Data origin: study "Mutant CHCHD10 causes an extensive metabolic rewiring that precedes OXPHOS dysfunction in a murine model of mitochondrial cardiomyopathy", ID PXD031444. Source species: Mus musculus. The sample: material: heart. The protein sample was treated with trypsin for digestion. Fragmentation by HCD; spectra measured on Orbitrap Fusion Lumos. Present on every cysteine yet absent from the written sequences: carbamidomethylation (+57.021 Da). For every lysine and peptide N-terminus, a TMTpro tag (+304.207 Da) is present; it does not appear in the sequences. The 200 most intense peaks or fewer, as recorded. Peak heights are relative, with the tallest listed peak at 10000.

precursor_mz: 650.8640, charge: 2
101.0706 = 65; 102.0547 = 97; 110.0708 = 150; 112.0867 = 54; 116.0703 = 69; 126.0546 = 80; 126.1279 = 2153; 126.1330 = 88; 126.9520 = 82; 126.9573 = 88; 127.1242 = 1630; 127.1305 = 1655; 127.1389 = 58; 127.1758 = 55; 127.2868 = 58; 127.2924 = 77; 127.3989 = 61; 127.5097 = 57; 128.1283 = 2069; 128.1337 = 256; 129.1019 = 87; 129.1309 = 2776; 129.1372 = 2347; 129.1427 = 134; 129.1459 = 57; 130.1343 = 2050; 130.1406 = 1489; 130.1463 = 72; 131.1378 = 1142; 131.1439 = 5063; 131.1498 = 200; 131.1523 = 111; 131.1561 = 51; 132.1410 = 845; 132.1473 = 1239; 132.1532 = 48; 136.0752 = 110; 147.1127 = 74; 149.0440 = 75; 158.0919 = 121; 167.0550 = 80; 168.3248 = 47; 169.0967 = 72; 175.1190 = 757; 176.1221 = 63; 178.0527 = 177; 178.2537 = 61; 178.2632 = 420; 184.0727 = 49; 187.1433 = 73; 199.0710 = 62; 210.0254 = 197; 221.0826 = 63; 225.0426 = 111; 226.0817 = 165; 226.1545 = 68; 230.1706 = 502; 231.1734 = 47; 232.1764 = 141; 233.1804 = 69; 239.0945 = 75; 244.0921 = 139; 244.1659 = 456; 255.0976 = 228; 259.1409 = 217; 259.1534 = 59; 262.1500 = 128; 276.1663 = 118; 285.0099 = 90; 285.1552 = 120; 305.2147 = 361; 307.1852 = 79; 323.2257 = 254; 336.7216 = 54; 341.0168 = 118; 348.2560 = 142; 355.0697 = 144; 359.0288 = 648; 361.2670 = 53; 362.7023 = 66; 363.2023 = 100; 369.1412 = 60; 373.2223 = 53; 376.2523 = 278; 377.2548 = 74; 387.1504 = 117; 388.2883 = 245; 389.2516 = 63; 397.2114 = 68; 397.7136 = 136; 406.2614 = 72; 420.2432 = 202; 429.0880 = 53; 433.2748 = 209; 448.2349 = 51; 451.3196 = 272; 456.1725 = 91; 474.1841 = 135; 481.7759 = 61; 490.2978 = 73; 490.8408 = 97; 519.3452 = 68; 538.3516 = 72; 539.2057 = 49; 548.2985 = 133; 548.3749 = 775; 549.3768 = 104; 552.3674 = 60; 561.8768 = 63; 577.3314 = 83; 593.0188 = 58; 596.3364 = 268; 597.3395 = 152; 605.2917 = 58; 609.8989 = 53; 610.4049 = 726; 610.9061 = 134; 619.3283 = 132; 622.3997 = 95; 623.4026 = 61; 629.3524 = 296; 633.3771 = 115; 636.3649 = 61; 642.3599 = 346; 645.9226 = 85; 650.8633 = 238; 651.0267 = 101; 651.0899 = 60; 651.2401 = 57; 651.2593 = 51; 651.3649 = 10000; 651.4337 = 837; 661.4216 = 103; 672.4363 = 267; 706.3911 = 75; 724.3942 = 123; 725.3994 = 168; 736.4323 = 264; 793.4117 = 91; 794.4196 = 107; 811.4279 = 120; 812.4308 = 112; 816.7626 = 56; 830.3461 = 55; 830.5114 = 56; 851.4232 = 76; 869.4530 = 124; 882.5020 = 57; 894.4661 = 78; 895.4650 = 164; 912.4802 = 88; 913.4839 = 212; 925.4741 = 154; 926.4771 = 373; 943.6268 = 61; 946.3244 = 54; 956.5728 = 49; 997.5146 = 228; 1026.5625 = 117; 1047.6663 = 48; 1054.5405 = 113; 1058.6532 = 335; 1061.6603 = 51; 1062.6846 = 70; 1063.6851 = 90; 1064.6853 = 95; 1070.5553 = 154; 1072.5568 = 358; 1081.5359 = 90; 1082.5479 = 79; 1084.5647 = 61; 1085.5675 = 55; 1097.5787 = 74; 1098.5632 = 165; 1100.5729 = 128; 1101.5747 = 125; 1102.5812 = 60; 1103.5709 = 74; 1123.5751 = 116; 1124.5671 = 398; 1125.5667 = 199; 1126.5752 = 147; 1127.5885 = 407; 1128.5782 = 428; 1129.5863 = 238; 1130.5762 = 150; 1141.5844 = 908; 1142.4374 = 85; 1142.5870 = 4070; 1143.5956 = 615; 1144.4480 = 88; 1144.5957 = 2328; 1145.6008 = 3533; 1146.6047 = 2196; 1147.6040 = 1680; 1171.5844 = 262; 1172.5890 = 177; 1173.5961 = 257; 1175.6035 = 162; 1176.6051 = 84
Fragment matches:
175.1190: y_1+ +R
276.1663: y_2+ +T
389.2516: y_3+ +L
490.2978: y_4+ +T
577.3314: y_5+ +S
925.4741: y_8+ +GYQ
376.2523: b_1+ +A
433.2748: b_2+ +G
596.3364: b_3+ +Y
724.3942: b_4+ +Q
811.4279: b_5+ +S
912.4802: b_6+ +T
158.0919: y_1-NH3+
259.1409: y_2-NH3+
851.4232: y_7-NH3+
706.3911: b_4-H2O+
793.4117: b_5-H2O+
894.4661: b_6-H2O+
348.2560: a_1+
650.8633: prec++
101.0706: imm(Q)
112.0867: imm(R-NH3)
136.0752: imm(Y)
305.2147: intact tag
126.1279: reporter
126.1330: reporter
127.1242: reporter
127.1305: reporter
127.1389: reporter
128.1283: reporter
128.1337: reporter
129.1309: reporter
129.1372: reporter
129.1427: reporter
129.1459: reporter
130.1343: reporter
130.1406: reporter
130.1463: reporter
131.1378: reporter
131.1439: reporter
131.1498: reporter
132.1410: reporter
132.1473: reporter
132.1532: reporter
176.1221: y_1+ M+1
377.2548: b_1+ M+1
597.3395: b_3+ M+1
812.4308: b_5+ M+1
Possible peptides: {"AGYQSTLTR": "90%"}
Modifications: only the fixed ones; Calculated mass: 1299.7108 Da; Bonds covered: 8 of 8; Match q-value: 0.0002; Protein match: Fibrillin-1 (Fbn1, Q61554); Species: Mus musculus; Precursor neutral mass: 1299.713 Da; Order not fixed by the main ion series: none